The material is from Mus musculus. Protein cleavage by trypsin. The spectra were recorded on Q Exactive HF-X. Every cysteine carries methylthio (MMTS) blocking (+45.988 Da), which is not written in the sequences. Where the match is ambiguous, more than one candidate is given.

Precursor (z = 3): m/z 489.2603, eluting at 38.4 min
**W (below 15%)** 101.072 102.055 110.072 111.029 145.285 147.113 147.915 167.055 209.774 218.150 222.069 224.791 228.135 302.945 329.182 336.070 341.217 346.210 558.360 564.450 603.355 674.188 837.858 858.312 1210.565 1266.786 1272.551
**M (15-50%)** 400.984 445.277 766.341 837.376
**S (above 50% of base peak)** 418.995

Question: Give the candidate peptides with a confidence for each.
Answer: VGEHDLDAAIVQAK
Confidence: near certain, 99%

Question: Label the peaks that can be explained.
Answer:
101.072 Q immonium
102.055 E immonium
110.072 H immonium
147.113 y1
218.150 y2
329.182 y3-NH3
341.217 internal-IVQ
346.210 y3
445.277 y4
558.360 y5
766.341 b7
837.376 b8

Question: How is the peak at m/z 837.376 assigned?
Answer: Peak m/z 837.376 -> b8: the first 8 residues (VGEHDLDA), charge 1+.

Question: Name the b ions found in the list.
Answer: b7 and b8.

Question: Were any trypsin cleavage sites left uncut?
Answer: Count: 0.